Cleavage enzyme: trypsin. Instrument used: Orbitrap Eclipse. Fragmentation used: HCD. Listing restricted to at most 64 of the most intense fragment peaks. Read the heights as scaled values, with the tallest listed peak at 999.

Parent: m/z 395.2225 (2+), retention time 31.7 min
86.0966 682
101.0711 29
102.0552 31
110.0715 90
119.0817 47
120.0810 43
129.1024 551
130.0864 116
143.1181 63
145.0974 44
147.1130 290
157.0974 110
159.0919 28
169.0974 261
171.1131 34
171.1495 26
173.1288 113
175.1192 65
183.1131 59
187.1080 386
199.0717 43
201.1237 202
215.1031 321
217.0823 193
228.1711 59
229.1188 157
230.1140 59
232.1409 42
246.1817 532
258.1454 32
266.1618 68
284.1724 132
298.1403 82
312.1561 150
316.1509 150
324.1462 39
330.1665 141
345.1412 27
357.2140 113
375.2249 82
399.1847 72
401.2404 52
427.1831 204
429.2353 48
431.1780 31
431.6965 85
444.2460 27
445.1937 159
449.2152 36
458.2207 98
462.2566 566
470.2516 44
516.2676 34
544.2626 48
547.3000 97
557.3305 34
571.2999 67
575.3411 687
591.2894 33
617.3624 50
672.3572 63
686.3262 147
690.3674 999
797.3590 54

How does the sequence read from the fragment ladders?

Neutral mass 788.430 Da (precursor m/z 395.2225, 2+).

y fragments, read from the C-terminus, starting with one water and one proton (19.018):
y1 147.1130: +128.0952 = K
y2 246.1817: +99.0687 = V
y3 375.2249: +129.0432 = E
y4 462.2566: +87.0317 = S
y5 575.3411: +113.0845 = L/I
y6 690.3674: +115.0263 = D
From the end of the y ladder to the whole peptide (MH+): 99.07 = V

For the b series, read from the N-terminus and start from a proton (1.007):
b2 215.1031: +214.0958 = tentatively D + V, order unknown
b 544.2626: +329.1595 = an unread stretch
Last b ion to MH+ minus water: 227.16 = tentatively K + V, order unknown

The peptide assignment is VDISEVK, for which the calculated mass is 788.428 Da. The steps do not tell L from I, so the letters chosen there are not shown by the ladders.

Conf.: 99%
Annotated peaks: 86.0966 L/I immonium, 102.0552 E immonium, 129.1024 y1-H2O, 130.0864 y1-NH3, 147.1130 y1, 173.1288 IS-CO internal, 183.1131 IS-H2O internal, 187.1080 a2, 199.0717 SE-H2O internal, 201.1237 IS internal, 215.1031 b2, 217.0823 SE internal, 228.1711 y2-H2O, 229.1188 DI internal, 246.1817 y2, 298.1403 DIS-H2O internal, 312.1561 ISE-H2O internal, 316.1509 DIS internal, 330.1665 ISE internal, 357.2140 y3-H2O, 375.2249 y3, 429.2353 ISEV internal, 444.2460 y4-H2O, 445.1937 DISE internal, 462.2566 y4, 516.2676 a5, 544.2626 b5, 557.3305 y5-H2O, 575.3411 y5, 672.3572 y6-H2O, 690.3674 y6